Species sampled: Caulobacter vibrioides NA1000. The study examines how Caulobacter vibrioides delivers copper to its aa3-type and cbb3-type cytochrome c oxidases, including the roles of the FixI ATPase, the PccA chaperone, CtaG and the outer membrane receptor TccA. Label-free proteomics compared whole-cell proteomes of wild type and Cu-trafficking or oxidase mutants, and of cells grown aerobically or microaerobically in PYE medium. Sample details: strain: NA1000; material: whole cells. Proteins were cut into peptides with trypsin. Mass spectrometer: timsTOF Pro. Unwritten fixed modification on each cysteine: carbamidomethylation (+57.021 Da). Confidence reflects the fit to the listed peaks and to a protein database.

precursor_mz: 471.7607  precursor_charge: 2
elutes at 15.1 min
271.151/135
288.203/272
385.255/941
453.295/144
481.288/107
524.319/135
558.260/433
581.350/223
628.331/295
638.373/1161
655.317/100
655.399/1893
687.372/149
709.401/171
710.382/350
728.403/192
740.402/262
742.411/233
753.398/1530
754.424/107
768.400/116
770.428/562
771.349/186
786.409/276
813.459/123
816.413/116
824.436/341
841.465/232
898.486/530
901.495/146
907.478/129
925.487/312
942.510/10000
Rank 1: TADGGRPLR
Confidence: 0.99
Modifications: none
Formula: C38H67N15O13
Calculated mass: 941.5043 Da
Share of listed intensity explained: 83%
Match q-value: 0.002
Measured neutral mass: 941.507 Da
Termini: one end was not made by the enzyme
Residues whose order the peaks leave open: G4-R6
Interpreted peaks: y2 +LR (288.203); y3 +P (385.255); y6 +GGR (655.399); y7 +D (770.428); y8 +A (841.465); b6 (558.260); b7 +P (655.317); b8 +L (768.400); y5-NH3 (581.350); y6-NH3 (638.373); y7-NH3 (753.398); y8-NH3 (824.436); a8 (740.402); precursor (942.510); GGR internal (271.151)